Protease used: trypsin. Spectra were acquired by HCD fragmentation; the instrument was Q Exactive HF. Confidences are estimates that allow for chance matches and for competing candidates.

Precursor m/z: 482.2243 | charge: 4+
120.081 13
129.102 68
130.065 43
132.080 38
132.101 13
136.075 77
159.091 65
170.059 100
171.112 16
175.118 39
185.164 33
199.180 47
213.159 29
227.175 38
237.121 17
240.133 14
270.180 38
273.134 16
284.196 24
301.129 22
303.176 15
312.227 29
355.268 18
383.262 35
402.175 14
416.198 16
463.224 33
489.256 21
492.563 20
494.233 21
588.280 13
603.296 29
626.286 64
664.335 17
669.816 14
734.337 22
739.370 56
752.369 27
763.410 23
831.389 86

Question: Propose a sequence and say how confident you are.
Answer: WTYHYSEKPMNWQR (prob. 0.99)

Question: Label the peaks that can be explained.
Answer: 136.075 -> Y immonium, 159.091 -> W immonium, 175.118 -> y1, 303.176 -> y2, 402.175 -> internal TYH, 416.198 -> y6++, 489.256 -> y3, 492.563 -> y11+++, 588.280 -> y9++, 603.296 -> y4, 669.816 -> y10++, 734.337 -> y5, 831.389 -> y6

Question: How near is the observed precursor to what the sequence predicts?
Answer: From the calculated m/z, 482.2242, an error of +0.1 ppm follows.

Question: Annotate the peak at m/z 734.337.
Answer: m/z: 734.337 | Ion: y5 | Description: the last 5 residues (MNWQR), charge 1+